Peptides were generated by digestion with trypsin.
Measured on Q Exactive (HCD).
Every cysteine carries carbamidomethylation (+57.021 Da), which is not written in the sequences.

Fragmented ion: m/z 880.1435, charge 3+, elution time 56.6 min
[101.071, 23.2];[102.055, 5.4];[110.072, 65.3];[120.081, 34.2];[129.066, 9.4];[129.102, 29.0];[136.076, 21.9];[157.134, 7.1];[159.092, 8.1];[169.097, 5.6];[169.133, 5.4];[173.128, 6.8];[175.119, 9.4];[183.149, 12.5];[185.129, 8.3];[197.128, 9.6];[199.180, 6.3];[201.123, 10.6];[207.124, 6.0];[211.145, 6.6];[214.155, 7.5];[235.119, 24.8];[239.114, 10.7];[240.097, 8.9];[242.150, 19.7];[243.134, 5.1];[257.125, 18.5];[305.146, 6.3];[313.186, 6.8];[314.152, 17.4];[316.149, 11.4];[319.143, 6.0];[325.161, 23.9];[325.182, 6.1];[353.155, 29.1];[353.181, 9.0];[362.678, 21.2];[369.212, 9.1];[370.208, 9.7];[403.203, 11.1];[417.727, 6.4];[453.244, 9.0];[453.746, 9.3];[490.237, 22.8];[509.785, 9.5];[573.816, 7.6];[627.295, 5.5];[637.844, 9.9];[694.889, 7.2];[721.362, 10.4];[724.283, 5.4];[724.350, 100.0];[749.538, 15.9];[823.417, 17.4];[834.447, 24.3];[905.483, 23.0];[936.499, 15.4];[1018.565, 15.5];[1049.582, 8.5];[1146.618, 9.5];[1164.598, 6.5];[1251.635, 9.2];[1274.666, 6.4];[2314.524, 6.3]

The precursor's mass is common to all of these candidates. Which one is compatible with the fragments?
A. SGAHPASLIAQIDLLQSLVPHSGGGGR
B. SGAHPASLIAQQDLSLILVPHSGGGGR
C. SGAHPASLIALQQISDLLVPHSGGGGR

Choice C, SGAHPASLIALQQISDLLVPHSGGGGR. Count of matched b and y ions: 17 for A, 16 for B and 24 for C.

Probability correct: 99%
Peak annotations:
101.071,imm. Q
110.072,imm. H
129.066,internal GA
157.134,internal IA-CO
169.097,internal PA
169.133,internal VP-CO
173.128,internal SL-CO
175.119,y(1)
185.129,internal IA
197.128,internal VP
201.123,internal SL
207.124,internal HP-CO
214.155,internal LQ-CO
235.119,internal HP
242.150,internal LQ
257.125,internal QQ
305.146,y(7)-H2O^2
313.186,internal ALQ
314.152,y(7)^2
316.149,internal ISD
325.161,a(4)
353.155,b(4)
362.678,y(8)^2
369.212,internal PASL
370.208,internal LQQ
403.203,y(5)
417.727,b(9)^2
453.244,b(10)^2
453.746,b(10)^2 isotope
490.237,y(6)
509.785,b(11)^2
573.816,b(12)^2
627.295,y(7)
637.844,b(13)^2
721.362,b(8)
724.350,y(8)
823.417,y(9)
834.447,b(9)
905.483,b(10)
936.499,y(10)
1018.565,b(11)
1049.582,y(11)
1146.618,b(12)
1164.598,y(12)
1251.635,y(13)
1274.666,b(13)